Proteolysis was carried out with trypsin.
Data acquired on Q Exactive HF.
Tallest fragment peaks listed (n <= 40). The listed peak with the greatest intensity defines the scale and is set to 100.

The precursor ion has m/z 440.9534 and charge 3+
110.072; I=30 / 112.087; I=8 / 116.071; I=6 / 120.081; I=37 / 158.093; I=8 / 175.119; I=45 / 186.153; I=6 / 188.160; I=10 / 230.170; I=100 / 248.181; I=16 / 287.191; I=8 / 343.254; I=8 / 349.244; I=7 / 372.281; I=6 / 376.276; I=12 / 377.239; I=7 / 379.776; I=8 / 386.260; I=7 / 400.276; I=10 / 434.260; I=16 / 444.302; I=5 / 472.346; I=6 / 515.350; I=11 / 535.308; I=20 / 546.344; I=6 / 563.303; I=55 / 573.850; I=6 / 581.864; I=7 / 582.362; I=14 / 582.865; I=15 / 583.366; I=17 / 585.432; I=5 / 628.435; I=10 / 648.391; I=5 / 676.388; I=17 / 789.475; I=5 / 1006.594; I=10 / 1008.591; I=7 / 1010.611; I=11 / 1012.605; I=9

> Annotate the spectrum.
112.087 = immonium R-17 | 120.081 = immonium F | 158.093 = y1-17 | 175.119 = y1 | 230.170 = intact tag | 349.244 = a1 | 377.239 = b1 | 379.776 = y4^2+ | 434.260 = b2 | 444.302 = y5^2+ | 515.350 = y2-17 | 535.308 = a3 | 563.303 = b3 | 628.435 = y3-17 | 648.391 = a4 | 676.388 = b4 | 789.475 = b5

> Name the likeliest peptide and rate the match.
(tmt)-FGEILK(tmt)R
Confidence: high, 99%

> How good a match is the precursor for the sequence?
m/z (calc) = 440.9516; error = +4.0 ppm.

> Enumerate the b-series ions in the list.
b1, b2, b3, b4 and b5.

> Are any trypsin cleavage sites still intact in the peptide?
1 found, after K6.